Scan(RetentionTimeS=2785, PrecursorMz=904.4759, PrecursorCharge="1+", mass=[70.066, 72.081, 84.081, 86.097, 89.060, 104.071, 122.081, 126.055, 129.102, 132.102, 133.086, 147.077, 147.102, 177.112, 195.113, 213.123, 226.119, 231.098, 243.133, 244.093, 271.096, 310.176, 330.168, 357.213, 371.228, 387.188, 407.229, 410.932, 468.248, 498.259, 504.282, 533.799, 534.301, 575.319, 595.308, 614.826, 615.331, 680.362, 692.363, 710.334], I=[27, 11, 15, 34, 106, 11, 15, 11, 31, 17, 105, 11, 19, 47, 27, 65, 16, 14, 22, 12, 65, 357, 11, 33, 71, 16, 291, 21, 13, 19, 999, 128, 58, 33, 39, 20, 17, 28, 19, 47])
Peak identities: y(2) at 213.123, y(3) at 310.176, y(4) at 407.229, y(5) at 504.282, y(6) at 575.319, b(2) at 231.098, b(3) at 330.168, b(5) at 498.259, b(6) at 595.308, b(7) at 692.363, y(2)-H2O at 195.113, immonium P at 70.066, immonium V at 72.081
Proposed peptide: TEVAPPPPP, almost certain
PTMs: none; Error: -1.7 ppm; Matched intensity: 66%; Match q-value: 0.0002; Source protein: Chromodomain-helicase-DNA-binding protein 4 (CHD4, Q14839); Position in protein: 244-252

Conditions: Sample organism: Homo sapiens. The sample: strain: HMy2.C1R transfected with HLA-B*40:02; material: B lymphoblastoid cells; extract: HLA class I-bound peptides (W6/32 immunoaffinity, acid elution). The peptides went into the measurement without being digested by a protease. For these measurements the instrument was Q Exactive and fragmentation was done by HCD.